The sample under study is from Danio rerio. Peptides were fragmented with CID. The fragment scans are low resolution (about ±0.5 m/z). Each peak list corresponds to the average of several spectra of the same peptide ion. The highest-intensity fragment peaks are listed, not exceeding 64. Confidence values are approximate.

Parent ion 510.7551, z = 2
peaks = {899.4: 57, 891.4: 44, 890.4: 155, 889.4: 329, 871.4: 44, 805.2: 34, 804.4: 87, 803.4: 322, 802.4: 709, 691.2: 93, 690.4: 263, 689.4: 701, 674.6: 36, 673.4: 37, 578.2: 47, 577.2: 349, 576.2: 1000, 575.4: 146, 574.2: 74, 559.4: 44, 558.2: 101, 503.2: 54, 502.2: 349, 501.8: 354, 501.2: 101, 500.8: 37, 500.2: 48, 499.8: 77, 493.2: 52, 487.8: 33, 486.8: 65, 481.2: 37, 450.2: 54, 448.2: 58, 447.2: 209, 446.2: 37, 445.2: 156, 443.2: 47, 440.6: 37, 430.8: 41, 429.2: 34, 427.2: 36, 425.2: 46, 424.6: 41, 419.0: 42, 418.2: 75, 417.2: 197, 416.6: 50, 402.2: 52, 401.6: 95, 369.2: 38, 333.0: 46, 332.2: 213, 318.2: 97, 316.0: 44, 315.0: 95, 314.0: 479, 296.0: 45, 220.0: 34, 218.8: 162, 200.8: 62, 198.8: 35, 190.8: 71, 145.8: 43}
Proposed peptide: MSLIEEGGGK
Reliability: secure
PTMs: none
Molecular formula: C42H73N11O16S
Intensity explained: 64%
Cleavages seen: 6 of 9
Order not shown by the fragments: G7-K10
Ion assignments:
m/z 318.2: y4
m/z 447.2: y5 +E
m/z 576.2: y6 +E
m/z 689.4: y7 +I
m/z 802.4: y8 +L
m/z 401.6: y8^2
m/z 889.4: y9 +S
m/z 332.2: b3 +MSL
m/z 445.2: b4 +I
m/z 574.2: b5 +E
m/z 429.2: y5-H2O
m/z 558.2: y6-H2O
m/z 871.4: y9-H2O
m/z 427.2: b4-H2O
m/z 417.2: a4
m/z 501.8: p-H2O^2
m/z 446.2: b4 13C
m/z 448.2: y5 13C
m/z 577.2: y6 13C
m/z 690.4: y7 13C
m/z 803.4: y8 13C
m/z 890.4: y9 13C